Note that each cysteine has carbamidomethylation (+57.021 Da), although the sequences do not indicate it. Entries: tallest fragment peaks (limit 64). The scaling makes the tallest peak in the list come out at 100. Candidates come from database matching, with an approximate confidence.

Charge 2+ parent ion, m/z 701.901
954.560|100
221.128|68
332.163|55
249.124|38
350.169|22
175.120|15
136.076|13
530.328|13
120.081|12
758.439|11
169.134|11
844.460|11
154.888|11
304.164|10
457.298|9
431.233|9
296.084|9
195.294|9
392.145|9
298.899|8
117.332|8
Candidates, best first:
  TFTVPVLDLIER | 99%
PTMs: none | Cleavages seen: 7 of 11 | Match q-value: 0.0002
Assignments:
175.120	y1
304.164	y2
530.328	y4
954.560	y8
249.124	b2
350.169	b3
758.439	b7
332.163	b3-H2O
431.233	b4-H2O
221.128	a2
120.081	immonium F

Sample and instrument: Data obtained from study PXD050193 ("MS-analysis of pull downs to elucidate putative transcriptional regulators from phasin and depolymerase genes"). Origin (species): Cupriavidus necator H16. Conditions of this sample: strain: Re2058/pCB113 (derived from H16); material: promoter pull-down eluate from crude protein extract; medium: mineral salts medium with canola oil and urea; treatment: promoter DNA pull-down. Digestion was done with trypsin. Data acquired on Q Exactive HF. Note that fragments of known charge are reported as if singly charged.